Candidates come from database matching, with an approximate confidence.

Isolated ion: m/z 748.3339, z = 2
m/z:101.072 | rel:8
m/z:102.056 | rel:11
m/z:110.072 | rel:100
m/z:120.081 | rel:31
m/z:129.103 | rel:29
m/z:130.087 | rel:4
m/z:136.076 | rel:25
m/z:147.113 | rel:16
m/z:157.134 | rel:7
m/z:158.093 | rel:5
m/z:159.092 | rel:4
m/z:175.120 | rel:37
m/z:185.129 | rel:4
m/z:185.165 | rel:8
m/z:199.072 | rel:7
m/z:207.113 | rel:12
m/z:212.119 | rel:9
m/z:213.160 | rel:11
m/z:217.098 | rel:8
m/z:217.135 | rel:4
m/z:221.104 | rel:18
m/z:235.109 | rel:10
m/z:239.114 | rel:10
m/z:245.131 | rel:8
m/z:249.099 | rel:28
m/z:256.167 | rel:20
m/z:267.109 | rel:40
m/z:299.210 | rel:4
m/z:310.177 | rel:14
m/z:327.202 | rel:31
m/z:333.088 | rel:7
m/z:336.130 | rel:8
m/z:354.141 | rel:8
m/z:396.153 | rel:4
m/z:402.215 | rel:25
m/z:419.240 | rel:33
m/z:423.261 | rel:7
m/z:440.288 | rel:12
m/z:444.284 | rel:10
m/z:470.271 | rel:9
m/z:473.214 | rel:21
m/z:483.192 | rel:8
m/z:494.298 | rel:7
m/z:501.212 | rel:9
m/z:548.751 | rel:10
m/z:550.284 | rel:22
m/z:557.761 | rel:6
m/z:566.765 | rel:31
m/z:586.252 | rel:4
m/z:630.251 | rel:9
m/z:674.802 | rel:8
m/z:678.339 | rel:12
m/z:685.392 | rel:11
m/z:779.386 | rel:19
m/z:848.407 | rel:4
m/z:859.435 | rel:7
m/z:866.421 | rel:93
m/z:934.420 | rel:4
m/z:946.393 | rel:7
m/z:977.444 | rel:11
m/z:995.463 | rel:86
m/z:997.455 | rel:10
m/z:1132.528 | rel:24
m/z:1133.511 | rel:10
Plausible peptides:
1. FSEHESTQMPFR	99%
Formula: C65H94N18O21S; Calculated mass: 1494.6562 Da; Bonds covered: 10 of 11; From protein: DUF431 domain-containing protein (NCU04317, Q1K721); Protein's organism: Neurospora crassa; Precursor neutral mass: 1494.653 Da
Annotated peaks: immonium Q at 101.07, immonium E at 102.06, immonium H at 110.07, immonium F at 120.08, y1-NH3+ at 158.09, y1+ at 175.12, a2+ at 207.11, b2-H2O+ at 217.10, internal PF-CO at 217.14, b2+ at 235.11, internal EH-CO at 239.11, internal PF at 245.13, internal EH-H2O at 249.10, internal EH at 267.11, internal SEH-H2O at 336.13, internal SEH at 354.14, internal EHE at 396.15, y3-NH3+ at 402.22, y3+ at 419.24, a4+ at 473.21, b4-H2O+ at 483.19, b4+ at 501.21, y4+ at 550.28, y9-H2O++ at 557.76, y9++ at 566.77, b5+ at 630.25, y11++ at 674.80, y5+ at 678.34, y6+ at 779.39, y7-H2O+ at 848.41, y7+ at 866.42, b8+ at 946.39, y8-H2O+ at 977.44, y8+ at 995.46, y9+ at 1132.53

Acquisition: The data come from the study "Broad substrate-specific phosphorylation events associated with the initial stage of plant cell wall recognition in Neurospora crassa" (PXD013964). The sample was obtained from Neurospora crassa. Cleaved with trypsin. What were the spectra measured on? Q Exactive.